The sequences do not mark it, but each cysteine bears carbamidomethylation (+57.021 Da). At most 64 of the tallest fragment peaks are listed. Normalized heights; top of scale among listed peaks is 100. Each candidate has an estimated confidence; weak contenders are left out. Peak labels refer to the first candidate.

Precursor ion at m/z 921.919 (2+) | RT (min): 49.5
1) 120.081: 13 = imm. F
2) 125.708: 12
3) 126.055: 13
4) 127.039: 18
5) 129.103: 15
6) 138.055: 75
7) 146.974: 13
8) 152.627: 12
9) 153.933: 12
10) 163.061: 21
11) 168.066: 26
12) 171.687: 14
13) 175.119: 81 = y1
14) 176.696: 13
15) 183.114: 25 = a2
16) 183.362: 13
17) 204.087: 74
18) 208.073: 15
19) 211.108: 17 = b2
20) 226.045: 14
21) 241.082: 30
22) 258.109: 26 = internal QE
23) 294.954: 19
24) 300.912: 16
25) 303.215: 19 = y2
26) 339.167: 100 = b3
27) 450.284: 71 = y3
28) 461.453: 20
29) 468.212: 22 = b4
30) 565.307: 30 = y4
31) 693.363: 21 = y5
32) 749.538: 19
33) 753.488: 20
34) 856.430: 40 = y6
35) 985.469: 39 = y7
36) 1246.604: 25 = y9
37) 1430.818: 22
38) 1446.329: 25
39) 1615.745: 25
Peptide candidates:
1) [-17.0265]-QVQEENFEYQDFKR	0.99
Elemental formula: C82H115N21O28; Calculated monoisotopic mass: 1841.8220 Da; Matched intensity: 49%; Source protein: Kinesin-like protein KIF14 (KIF14, Q15058); Species: Homo sapiens; Observed mass: 1841.823 Da; Stretches of unproven order: Q1-V2, N6-F7

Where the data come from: Species of origin: Homo sapiens. Cleavage enzyme: trypsin. The fragments were produced by HCD.